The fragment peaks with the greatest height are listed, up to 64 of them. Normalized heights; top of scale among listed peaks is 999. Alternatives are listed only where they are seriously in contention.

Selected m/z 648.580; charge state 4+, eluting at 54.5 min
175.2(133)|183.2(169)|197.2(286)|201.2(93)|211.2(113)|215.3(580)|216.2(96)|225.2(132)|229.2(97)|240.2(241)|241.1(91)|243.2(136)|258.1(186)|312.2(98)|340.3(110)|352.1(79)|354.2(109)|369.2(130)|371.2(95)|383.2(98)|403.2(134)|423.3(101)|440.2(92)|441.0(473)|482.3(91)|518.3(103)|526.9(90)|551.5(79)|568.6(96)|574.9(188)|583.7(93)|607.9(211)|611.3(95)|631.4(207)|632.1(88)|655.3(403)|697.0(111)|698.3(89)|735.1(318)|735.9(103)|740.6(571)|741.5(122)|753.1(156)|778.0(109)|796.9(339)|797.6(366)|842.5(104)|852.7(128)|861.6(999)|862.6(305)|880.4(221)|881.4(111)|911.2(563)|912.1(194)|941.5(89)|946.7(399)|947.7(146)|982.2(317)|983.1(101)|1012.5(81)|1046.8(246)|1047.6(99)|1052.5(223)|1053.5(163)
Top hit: EIKQ[Deamidated]EAAVELSQLRDPQHDLDR
P(correct): 0.85
Formula: C109H179N33O40
From protein: Putative cytochrome b-c1 complex subunit Rieske-like protein 1 (UQCRFS1P1, P0C7P4)
Residues: 192-213
Observed mass: 2590.291 Da
Annotated peaks:
175.2(133) y1|183.2(169) none|197.2(286) none|201.2(93) none|211.2(113) none|215.3(580) a2|216.2(96) none|225.2(132) b2-H2O|229.2(97) none|240.2(241) none|241.1(91) none|243.2(136) b2|258.1(186) none|312.2(98) none|340.3(110) none|352.1(79) none|354.2(109) b3-NH3|369.2(130) none|371.2(95) b3|383.2(98) none|403.2(134) y3|423.3(101) none|440.2(92) none|441.0(473) y7^2+|482.3(91) b4-H2O|518.3(103) y4|526.9(90) none|551.5(79) none|568.6(96) none|574.9(188) y14^3+|583.7(93) none|607.9(211) y15^3+|611.3(95) b5-H2O|631.4(207) none|632.1(88) none|655.3(403) y5|697.0(111) y11^2+|698.3(89) y18^3+|735.1(318) none|735.9(103) none|740.6(571) y12^2+|741.5(122) none|753.1(156) none|778.0(109) none|796.9(339) y13^2+|797.6(366) none|842.5(104) none|852.7(128) none|861.6(999) y14^2+|862.6(305) none|880.4(221) y7|881.4(111) y7 M+1|911.2(563) y15^2+|912.1(194) none|941.5(89) none|946.7(399) y16^2+|947.7(146) none|982.2(317) y17^2+|983.1(101) none|1012.5(81) none|1046.8(246) y18^2+|1047.6(99) none|1052.5(223) none|1053.5(163) none

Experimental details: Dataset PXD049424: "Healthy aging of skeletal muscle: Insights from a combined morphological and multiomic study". Organism: Homo sapiens. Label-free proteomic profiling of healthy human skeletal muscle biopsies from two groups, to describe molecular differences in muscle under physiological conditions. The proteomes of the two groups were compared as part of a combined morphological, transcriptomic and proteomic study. The sample: material: skeletal muscle biopsy; clinical group: healthy (no neuromuscular disorder); extract: whole tissue protein lysate, tryptic digest. For digestion, trypsin was used. How were the spectra acquired? On Orbitrap Fusion Lumos, using HCD. MS2 resolution: low (0.5 m/z tolerance).